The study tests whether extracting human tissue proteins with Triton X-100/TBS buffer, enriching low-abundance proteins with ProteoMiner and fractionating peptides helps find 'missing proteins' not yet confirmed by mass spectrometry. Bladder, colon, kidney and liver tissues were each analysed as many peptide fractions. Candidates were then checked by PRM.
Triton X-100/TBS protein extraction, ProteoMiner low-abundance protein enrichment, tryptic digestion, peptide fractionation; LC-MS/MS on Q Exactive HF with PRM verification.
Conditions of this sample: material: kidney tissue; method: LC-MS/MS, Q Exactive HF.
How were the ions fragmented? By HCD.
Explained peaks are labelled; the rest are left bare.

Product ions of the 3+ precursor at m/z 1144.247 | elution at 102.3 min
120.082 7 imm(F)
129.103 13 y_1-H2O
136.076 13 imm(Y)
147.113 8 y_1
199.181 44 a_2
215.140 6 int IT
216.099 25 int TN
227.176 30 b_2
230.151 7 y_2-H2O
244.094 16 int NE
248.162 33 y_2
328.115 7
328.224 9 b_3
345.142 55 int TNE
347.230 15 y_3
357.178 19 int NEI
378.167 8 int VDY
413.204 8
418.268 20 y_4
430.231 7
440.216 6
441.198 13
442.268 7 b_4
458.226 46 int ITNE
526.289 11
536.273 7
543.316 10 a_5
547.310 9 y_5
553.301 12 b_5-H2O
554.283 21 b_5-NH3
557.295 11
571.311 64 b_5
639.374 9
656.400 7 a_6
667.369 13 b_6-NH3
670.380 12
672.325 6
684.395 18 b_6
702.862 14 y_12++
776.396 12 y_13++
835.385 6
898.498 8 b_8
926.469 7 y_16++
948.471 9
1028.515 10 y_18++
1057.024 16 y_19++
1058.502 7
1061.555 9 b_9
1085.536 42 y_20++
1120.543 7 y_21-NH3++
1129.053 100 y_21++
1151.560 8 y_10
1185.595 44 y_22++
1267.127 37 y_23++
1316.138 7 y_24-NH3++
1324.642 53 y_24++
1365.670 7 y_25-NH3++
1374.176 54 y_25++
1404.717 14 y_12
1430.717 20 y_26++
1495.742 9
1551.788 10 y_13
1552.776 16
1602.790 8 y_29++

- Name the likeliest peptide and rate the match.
  LITNEIVDYISGGGFSNVFPRPSYQEEAVTK
P(correct): 0.99
Next best: -

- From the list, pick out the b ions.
  b2, b3, b4, b5, b6, b8 and b9.

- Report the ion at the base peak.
  Ion y_21++ is the peak at m/z 1129.053: the last 21 residues (SGGGFSNVFPRPSYQEEAVTK), charge 2+.